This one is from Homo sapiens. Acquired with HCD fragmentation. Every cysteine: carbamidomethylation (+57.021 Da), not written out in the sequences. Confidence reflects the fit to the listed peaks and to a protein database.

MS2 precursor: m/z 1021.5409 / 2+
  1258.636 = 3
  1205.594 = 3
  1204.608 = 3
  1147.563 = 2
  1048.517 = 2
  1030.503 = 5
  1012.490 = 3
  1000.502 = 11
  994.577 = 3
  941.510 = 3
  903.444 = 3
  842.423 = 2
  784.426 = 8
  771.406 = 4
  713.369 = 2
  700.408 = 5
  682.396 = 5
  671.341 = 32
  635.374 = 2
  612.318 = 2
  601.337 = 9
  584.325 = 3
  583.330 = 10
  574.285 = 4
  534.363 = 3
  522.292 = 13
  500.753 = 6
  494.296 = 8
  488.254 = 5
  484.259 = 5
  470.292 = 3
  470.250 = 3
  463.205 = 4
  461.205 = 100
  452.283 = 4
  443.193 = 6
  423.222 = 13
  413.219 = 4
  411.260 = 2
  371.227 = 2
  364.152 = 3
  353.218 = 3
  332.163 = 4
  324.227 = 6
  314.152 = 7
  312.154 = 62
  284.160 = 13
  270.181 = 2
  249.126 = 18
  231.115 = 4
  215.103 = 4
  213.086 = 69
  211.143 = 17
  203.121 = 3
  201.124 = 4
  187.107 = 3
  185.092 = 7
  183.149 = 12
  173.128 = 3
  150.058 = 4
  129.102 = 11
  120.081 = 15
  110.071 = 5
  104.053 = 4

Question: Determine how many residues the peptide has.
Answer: Residue count: 19.

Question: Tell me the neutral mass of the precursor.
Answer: The neutral mass is 2041.067 Da, from (m/z − 1.00728) × 2.

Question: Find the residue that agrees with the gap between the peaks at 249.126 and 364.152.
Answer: Gap of 115.026 observed, consistent with residue mass 115.027 for aspartate (D).

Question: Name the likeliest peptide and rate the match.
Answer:
- MVTVGIVCTSPILPLPDVM | 99%

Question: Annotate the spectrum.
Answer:
m/z 461.205: y4
m/z 213.086: PD internal
m/z 312.154: PDV internal
m/z 671.341: y6
m/z 249.126: y2
m/z 211.143: PI internal
m/z 522.292: PLPDV internal
m/z 423.222: PLPD internal
m/z 183.149: PI-CO internal
m/z 583.330: b6-H2O
m/z 601.337: b6
m/z 784.426: y7
m/z 185.092: SP internal
m/z 314.152: b3-H2O
m/z 324.227: PIL internal
m/z 443.193: y4-H2O
m/z 700.408: b7
m/z 682.396: b7-H2O
m/z 488.254: b5
m/z 1030.503: b10-H2O
m/z 231.115: b2
m/z 332.163: b3
m/z 150.058: y1
m/z 215.103: DV internal
m/z 413.219: b4-H2O
m/z 104.053: imm M
m/z 201.124: VT internal
m/z 574.285: y5
m/z 203.121: a2
m/z 534.363: PILPL internal
m/z 173.128: VT-CO internal
m/z 364.152: y3
m/z 187.107: DV-CO internal
m/z 842.423: b8-H2O
m/z 1048.517: b10
m/z 270.181: VGI internal
m/z 411.260: SPIL internal
m/z 371.227: TVGI internal

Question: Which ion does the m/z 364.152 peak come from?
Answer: m/z 364.152 is y3: the last 3 residues (DVM), charge 1+.

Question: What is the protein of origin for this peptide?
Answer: Golgi-associated RAB2 interactor protein 3 (GARIN3, Q8TC56), residues 69 to 87.